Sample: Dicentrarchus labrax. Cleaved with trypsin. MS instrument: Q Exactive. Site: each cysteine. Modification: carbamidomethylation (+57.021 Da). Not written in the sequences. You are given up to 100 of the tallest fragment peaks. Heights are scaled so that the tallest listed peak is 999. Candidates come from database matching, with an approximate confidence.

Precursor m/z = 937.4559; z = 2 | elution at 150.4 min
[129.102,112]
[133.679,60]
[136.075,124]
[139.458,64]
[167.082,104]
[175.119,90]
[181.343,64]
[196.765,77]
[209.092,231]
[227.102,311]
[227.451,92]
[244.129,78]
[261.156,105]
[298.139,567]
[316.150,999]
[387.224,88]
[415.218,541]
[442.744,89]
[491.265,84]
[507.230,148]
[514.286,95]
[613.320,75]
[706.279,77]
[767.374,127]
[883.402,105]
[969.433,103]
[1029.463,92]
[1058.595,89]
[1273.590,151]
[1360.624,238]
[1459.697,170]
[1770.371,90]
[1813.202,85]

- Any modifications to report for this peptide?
  Yes - acetylation on the N-terminus.

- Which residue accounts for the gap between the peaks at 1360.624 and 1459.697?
  Here the gap is 99.073, a match for valine (V) with its residue mass of 99.068.

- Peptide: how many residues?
  Residue count: 16.

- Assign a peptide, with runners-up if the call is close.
  1) [+42.0106]-TTAVVSPFFDFEVMNK: 0.99

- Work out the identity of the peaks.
  y1-18 at 129.102, b2-18 at 227.102, y2-17 at 244.129, y2 at 261.156, b3-18 at 298.139, b3 at 316.150, a4 at 387.224, b4 at 415.218, y4 at 491.265, internal FEVM at 507.230, b5 at 514.286, y6 at 767.374, y8 at 1029.463, y10 at 1273.590, y11 at 1360.624, y12 at 1459.697

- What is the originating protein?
  mRNA decay activator protein ZFP36 (zfp36l1a, A0A8C4GSB1), residues 2 to 17.

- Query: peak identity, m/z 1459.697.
  The m/z 1459.697 peak is y12, meaning the last 12 residues (VSPFFDFEVMNK), charge 1+.